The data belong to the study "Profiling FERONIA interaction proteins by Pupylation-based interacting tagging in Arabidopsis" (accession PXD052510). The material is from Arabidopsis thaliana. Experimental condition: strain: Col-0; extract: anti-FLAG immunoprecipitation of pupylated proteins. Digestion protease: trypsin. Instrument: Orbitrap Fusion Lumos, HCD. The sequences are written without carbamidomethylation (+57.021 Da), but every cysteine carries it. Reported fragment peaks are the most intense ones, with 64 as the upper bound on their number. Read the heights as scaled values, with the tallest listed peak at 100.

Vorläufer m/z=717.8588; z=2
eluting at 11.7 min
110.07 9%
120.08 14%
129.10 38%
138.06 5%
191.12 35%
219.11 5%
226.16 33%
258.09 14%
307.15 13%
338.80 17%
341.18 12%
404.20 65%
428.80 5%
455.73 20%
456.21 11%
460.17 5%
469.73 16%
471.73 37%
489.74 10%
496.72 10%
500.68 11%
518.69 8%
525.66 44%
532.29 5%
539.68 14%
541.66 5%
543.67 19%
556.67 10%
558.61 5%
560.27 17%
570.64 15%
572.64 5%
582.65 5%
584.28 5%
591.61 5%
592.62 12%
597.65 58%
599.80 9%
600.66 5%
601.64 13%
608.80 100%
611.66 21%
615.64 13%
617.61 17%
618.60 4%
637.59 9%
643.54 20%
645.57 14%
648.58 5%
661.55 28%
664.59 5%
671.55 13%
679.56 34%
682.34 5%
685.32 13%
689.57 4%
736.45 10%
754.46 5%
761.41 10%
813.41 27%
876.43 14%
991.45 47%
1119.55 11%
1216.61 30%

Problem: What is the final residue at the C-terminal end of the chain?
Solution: K (lysine).

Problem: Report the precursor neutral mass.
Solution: By the relation M = (m/z − 1.00728) × 2, M is 1433.703 Da.

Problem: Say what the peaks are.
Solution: 307.15 y2, 404.20 y3, 532.29 y4, 761.41 y6, 876.43 y7, 991.45 y8, 1119.55 y9, 560.27 y9++, 1216.61 y10, 608.80 y10++, 682.34 y11++, 219.11 b2, 129.10 y1-H2O, 599.80 y10-H2O++, 191.12 a2, 341.18 internal-PKD, 456.21 internal-PKDD, 460.17 internal-DDQT, 685.32 internal-PKDDQT, 120.08 imm F

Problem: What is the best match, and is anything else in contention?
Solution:
- AFPKDDQTKPCK	very high, 99%

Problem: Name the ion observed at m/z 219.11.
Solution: Peak at m/z 219.11, assigned b2: the first 2 residues (AF), charge 1+.